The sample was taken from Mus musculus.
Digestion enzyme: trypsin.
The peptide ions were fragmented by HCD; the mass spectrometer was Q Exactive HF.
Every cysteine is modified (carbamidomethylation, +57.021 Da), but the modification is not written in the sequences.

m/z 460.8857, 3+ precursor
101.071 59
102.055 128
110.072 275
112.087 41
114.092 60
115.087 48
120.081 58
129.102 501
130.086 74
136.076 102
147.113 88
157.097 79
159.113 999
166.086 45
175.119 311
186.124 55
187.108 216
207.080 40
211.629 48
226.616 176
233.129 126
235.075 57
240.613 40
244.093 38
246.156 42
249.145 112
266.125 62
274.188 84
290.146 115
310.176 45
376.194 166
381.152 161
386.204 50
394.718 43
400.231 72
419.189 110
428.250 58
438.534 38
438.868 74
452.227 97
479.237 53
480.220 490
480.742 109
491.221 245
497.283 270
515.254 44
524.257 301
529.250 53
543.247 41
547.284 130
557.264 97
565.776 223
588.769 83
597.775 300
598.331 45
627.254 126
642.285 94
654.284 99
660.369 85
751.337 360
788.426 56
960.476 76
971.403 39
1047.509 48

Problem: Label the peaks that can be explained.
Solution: a2+ (159.113), y1+ (175.119), y9++ (524.257), y10++ (597.775), y10-CH4SO++ (565.776), b2+ (187.108), y4+ (547.284), imm E (102.055), y2+ (290.146), y3+ (419.189), y8++ (480.742), y7++ (452.227), y5+ (660.369), y10-H2O++ (588.769), y8+ (960.476), imm Q (101.071), y6+ (788.426), y6-NH3++ (386.204), y9+ (1047.509), y9-H2O++ (515.254), y6++ (394.718), imm R-NH3 (112.087)

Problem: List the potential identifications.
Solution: SVM[+15.9949]SGDQLKEDR
Confidence: 0.99
Probable second peptide in the scan: HQDVM[+15.9949]PYDSNR (3+), giving b2+ (266.125), y3+ (376.194), b3+ (381.152), b4+ (480.220), y4+ (491.221), b5+ (627.254), y5+ (654.284), y6+ (751.337)